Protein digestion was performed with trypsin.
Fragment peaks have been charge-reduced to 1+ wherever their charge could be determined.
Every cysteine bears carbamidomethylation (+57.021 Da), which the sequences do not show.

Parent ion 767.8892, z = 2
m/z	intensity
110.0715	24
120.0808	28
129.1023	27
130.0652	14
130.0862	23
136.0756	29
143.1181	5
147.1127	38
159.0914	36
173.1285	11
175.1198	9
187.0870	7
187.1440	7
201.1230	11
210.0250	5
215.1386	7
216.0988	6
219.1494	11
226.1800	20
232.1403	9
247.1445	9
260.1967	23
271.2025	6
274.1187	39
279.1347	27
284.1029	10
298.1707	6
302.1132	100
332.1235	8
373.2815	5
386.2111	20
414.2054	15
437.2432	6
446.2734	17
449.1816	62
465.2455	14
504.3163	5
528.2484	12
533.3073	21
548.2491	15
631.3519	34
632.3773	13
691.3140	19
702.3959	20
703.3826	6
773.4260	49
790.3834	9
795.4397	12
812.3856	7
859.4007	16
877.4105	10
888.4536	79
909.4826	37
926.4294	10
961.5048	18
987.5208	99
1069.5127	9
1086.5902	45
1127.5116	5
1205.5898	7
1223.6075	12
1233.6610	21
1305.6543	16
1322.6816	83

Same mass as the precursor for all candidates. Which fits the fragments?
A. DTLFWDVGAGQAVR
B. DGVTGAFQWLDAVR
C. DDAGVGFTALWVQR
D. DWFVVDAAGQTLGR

Answer: D

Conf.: 0.99
Fragment matches:
302.1132 b2
987.5208 y10
888.4536 y9
449.1816 b3
773.4260 y8
1086.5902 y11
274.1187 a2
159.0914 immonium W
631.3519 y6
120.0808 immonium F
1233.6610 y12
702.3959 y7
446.2734 y4
548.2491 b4
219.1494 internal FV-CO
284.1029 b2-H2O
175.1198 y1
232.1403 y2
247.1445 internal FV
215.1386 internal TL
187.1440 internal TL-CO